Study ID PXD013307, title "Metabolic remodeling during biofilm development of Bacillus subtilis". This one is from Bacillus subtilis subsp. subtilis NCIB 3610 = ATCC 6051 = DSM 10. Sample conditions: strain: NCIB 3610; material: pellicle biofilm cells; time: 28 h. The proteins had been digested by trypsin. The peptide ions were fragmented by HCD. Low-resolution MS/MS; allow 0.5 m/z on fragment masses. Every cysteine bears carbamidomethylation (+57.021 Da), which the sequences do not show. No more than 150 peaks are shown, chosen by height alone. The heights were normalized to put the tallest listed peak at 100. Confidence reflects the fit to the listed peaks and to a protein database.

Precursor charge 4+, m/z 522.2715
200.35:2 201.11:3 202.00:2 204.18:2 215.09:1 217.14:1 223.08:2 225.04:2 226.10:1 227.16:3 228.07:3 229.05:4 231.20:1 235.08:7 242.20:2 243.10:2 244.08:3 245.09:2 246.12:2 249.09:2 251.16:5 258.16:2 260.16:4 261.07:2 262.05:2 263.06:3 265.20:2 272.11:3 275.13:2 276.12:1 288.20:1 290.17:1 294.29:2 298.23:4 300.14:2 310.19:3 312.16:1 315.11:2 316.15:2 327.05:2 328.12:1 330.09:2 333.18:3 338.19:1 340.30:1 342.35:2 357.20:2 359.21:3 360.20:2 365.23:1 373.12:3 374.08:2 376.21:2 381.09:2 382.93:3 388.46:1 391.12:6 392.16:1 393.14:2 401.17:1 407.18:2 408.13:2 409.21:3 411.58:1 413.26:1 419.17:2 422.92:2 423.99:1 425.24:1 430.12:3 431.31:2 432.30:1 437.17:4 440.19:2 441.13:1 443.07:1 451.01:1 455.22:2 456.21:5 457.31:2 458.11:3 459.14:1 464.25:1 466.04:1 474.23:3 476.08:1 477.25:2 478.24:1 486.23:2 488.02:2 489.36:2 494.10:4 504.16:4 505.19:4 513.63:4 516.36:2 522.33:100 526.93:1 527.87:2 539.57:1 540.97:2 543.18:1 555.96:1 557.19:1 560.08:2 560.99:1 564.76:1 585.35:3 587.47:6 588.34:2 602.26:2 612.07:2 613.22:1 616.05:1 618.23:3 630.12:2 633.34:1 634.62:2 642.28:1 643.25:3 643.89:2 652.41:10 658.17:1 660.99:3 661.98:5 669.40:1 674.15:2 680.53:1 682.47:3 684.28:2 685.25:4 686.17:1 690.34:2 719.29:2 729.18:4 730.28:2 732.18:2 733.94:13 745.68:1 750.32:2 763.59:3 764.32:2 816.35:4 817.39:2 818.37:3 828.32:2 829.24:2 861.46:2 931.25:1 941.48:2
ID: GKFPMGM(+15.99)GGEHLVSWPVIK
Confidence: strong
Next best: GKFPM(+15.99)GMGGEHLVSWPVIK - very weak
Too few site-determining ions to place the modification firmly.
Modifications: oxidation on M7
Theoretical neutral mass: 2085.0540 Da
Mass error: +1.4 ppm
Matched intensity: 6%
Cleavages seen: 9 of 18
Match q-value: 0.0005
Labelled peaks (top candidate): y2 at 260.16 | b3 at 333.18 | y3 at 359.21 | b4 at 430.12 | y4 at 456.21 | y4 M+1 at 457.31 | b6 at 618.23 | y5 at 642.28 | y7 at 828.32 | y7 M+1 at 829.24 | y8 at 941.48